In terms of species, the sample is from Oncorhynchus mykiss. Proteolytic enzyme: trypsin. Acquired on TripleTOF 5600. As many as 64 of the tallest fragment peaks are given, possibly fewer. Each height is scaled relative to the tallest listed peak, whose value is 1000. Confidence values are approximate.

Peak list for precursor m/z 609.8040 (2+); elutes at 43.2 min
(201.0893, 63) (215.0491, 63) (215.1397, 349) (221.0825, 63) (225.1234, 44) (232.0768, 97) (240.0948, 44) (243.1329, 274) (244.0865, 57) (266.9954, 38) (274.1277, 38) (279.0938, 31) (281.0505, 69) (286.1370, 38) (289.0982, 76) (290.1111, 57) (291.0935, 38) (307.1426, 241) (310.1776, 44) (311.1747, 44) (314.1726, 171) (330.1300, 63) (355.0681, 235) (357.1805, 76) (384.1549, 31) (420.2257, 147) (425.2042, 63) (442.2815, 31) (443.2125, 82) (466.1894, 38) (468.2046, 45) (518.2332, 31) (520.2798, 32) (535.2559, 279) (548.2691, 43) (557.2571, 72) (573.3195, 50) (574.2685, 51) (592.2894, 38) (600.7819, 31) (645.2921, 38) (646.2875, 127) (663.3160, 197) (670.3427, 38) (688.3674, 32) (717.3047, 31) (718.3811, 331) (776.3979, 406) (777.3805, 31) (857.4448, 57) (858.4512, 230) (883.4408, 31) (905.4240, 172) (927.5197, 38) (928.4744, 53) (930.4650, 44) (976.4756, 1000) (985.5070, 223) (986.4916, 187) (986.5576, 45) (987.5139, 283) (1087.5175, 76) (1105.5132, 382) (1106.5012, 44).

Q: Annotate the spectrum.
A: 976.48 [y(8)+] | 776.40 [y(6)+] | 1105.51 [y(9)+] | 215.14 [a(2)+] | 535.26 [y(4)+] | 243.13 [b(2)+] | 307.14 [y(2)+] | 663.32 [y(5)+] | 905.42 [y(7)+] | 314.17 [b(3)+] | 420.23 [y(3)+] | 646.29 [y(5)-NH3+] | 443.21 [b(4)+] | 1087.52 [y(9)-H2O+] | 425.20 [b(4)-H2O+] | 330.13 [int EAE] | 290.11 [y(2)-NH3+] | 225.12 [b(2)-H2O+] | 645.29 [y(5)-H2O+] | 518.23 [y(4)-NH3+]

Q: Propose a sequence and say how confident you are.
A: IEAELQDIC[Carbamidomethyl]K (confidence 0.99)

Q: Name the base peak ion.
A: Ion y(8)+ is the peak at m/z 976.4756: the last 8 residues (AELQDICK), charge 1+.

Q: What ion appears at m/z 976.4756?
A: m/z 976.4756, ion y(8)+, the last 8 residues (AELQDICK), charge 1+.

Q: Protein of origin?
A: 14-3-3 protein beta/alpha-1 (Q6UFZ9), residues 86 to 95 (not unique: other genes encoding it, 3).